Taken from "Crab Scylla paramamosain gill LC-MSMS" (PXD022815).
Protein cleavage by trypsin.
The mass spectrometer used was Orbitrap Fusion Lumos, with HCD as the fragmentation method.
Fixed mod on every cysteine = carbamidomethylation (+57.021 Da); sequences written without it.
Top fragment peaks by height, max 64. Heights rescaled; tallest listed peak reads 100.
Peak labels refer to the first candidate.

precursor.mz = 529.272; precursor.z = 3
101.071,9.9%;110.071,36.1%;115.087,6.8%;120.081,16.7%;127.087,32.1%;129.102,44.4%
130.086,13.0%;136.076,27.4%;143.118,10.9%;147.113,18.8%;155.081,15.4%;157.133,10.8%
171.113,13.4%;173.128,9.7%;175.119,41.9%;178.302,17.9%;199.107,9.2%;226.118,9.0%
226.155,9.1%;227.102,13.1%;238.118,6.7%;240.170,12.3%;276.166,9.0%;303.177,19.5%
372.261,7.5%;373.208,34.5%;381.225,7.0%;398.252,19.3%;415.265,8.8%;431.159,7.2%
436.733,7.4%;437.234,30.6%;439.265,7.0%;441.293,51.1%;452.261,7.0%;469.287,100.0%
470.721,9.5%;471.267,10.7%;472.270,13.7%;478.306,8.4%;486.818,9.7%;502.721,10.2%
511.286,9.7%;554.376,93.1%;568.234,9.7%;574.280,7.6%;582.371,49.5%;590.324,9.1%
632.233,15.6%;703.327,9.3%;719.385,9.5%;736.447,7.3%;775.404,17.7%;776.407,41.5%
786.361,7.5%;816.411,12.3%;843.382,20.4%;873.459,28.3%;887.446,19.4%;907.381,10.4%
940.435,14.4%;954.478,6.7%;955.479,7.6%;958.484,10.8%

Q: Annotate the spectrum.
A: 147.113 y1 | 373.208 y3 | 574.280 y5 | 703.327 y6 | 907.381 y8 | 502.721 y9^2+ | 398.252 b4 | 469.287 b5 | 582.371 b6 | 736.447 b8 | 129.102 y1-H2O | 130.086 y1-NH3 | 786.361 y7-CH4SO | 843.382 y8-CH4SO | 940.435 y9-CH4SO | 470.721 y9-CH4SO^2+ | 120.081 b2-NH3^2+ | 381.225 b4-NH3 | 452.261 b5-NH3 | 441.293 a5 | 554.376 a6 | 431.159 PGM[Oxidation]E internal | 632.233 PGM[Oxidation]ESN internal

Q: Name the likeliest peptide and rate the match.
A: RVAAALPGM[Oxidation]ESNPEK - 0.99

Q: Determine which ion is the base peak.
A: The identity of the m/z 469.287 peak is b5: the first 5 residues (RVAAA), charge 1+.